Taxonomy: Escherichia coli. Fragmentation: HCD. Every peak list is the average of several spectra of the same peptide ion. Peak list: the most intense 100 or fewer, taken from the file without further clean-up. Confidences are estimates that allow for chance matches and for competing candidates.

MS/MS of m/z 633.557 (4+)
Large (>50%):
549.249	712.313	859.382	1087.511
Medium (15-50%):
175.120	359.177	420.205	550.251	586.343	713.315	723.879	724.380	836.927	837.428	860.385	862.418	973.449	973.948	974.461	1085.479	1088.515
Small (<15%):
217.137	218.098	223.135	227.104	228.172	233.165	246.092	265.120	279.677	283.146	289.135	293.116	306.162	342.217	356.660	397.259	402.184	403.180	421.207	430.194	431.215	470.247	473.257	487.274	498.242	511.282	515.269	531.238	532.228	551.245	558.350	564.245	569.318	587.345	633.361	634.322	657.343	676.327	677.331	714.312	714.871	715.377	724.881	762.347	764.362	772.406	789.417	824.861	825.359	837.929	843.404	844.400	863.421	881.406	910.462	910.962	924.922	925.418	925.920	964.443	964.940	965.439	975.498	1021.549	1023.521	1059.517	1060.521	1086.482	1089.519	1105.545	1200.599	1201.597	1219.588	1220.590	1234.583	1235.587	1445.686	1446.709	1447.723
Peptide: VKNMLPSLYREDPEFYENMR - very strong
Calculated monoisotopic mass: 2530.1985 Da; Matched intensity: 71%; Cleavages seen: 15 of 19; Protein: Inducible lysine decarboxylase (cadA, P0A9H3); Residues: 566-585; Taxon: Escherichia coli
Ions assigned:
712.313,y5
549.249,y4
859.382,y6
420.205,y3
713.315,y5 iso1
723.879,b12++
836.927,b14++
973.449,y15++
586.343,b5
973.948,y15++ iso1
860.385,y6 iso1
837.428,b14++ iso1
550.251,y4 iso1
175.120,y1
724.380,b12++ iso1
1085.479,y8
359.177,internal NML
974.461,y15++ iso2
515.269,b13+++
246.092,internal NM
228.172,b2
473.257,b4
531.238,y4-H2O
924.922,y14++
925.418,y14++ iso1
356.660,y5++
837.929,b14++ iso2
1086.482,y8 iso1
714.312,y5 iso2
227.104,internal PE
564.245,internal YRED
487.274,internal KNML
342.217,b3
403.180,y3-NH3
306.162,y2
964.940,y15-H2O++ iso1
421.207,y3 iso1
910.462,b15++
824.861,y12++
964.443,y15-H2O++
724.881,b12++ iso2
587.345,b5 iso1
218.098,internal NM-CO
569.318,b5-NH3
265.120,internal YE-CO
910.962,b15++ iso1
825.359,y12++ iso1
714.871,b12-H2O++
558.350,a5
293.116,internal YE
498.242,internal REDP
715.377,b12-H2O++ iso1
881.406,y13++
925.920,y14++ iso2
772.406,b13++
551.245,y4 iso2
289.135,y2-NH3
965.439,y15-H2O++ iso2
430.194,y6++